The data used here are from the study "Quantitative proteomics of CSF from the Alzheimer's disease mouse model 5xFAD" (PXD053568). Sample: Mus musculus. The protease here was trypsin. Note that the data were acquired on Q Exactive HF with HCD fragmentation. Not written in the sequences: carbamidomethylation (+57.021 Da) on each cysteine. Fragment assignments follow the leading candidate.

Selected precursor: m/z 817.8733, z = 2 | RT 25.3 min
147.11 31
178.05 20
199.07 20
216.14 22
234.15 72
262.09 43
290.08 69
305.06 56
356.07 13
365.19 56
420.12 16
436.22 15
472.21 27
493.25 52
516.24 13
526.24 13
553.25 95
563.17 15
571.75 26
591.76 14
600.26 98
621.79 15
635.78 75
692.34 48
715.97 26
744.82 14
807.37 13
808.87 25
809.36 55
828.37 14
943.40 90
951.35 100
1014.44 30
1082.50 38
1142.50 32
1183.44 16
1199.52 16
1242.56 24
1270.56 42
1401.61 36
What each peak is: 147.11 -> y1; 234.15 -> y2; 365.19 -> y3; 436.22 -> y4; 493.25 -> y5; 692.34 -> y7; 807.37 -> y8; 1082.50 -> y11; 553.25 -> b5; 828.37 -> b8; 943.40 -> b9; 472.21 -> b9++; 1014.44 -> b10; 1142.50 -> b11; 571.75 -> b11++; 1199.52 -> b12; 600.26 -> b12++; 1270.56 -> b13; 635.78 -> b13++; 1401.61 -> b14; 744.82 -> b15++; 216.14 -> y2-H2O; 591.76 -> b12-NH3++; 1242.56 -> a13; 808.87 -> prec-H2O++; 809.36 -> prec-NH3++
Best match: RHSGDFGADAQGAMSK
Probability: 0.99
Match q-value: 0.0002
Protein match: Myoglobin (Mb, P04247)
Protein positions: 119-134
Observed mass: 1633.732 Da
Order taken from the database: R1-D5, F6-A8